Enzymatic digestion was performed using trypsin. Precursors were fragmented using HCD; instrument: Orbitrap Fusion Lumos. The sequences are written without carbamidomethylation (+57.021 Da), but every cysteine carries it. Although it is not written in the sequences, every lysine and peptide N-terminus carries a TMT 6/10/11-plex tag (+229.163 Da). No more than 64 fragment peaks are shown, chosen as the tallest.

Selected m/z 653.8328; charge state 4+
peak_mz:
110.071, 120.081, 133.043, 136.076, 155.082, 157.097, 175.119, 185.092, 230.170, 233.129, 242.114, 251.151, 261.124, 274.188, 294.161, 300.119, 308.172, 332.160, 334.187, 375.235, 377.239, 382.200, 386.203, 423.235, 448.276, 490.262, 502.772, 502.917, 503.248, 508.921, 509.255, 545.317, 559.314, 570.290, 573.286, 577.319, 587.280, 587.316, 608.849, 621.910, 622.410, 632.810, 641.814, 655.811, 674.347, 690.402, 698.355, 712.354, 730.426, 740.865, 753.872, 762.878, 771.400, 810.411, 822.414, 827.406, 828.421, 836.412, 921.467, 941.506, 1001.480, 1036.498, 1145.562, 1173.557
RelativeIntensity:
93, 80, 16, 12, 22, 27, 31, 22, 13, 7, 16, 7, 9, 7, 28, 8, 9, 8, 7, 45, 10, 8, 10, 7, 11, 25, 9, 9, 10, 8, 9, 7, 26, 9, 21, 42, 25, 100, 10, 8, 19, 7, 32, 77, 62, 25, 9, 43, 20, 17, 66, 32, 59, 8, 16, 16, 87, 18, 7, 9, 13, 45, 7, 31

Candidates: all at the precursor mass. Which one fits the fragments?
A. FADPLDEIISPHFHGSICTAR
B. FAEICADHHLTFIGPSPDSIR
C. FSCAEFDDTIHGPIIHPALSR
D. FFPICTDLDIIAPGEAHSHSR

B fits best. b and y ion matches: 4 for A, 23 for B, 3 for C and 2 for D.

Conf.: firm, 99%
Annotated peaks: 587.316 y5; 110.071 imm(H); 828.421 y8; 120.081 imm(F); 655.811 b9 2+; 753.872 b11-H2O 2+; 674.347 y6; 771.400 y7; 1036.498 b7; 375.235 y3; 712.354 b10 2+; 577.319 b3; 762.878 b11 2+; 175.119 y1; 1173.557 b8; 294.161 y5 2+; 157.097 PS-CO internal; 587.280 b8 2+; 690.402 b4; 490.262 y4; 155.082 GP internal; 185.092 PS internal; 836.412 b12 2+; 827.406 b12-H2O 2+; 133.043 imm(C(cam)); 242.114 GPS internal; 230.170 whole tag; 448.276 b2; 377.239 b1; 386.203 y7 2+; 941.506 y9; 509.255 b11 3+ 13C; 570.290 y5-NH3; 508.921 b11 3+; 300.119 SPD internal; 810.411 y8-H2O; 1145.562 a8; 251.151 HL internal; 921.467 b6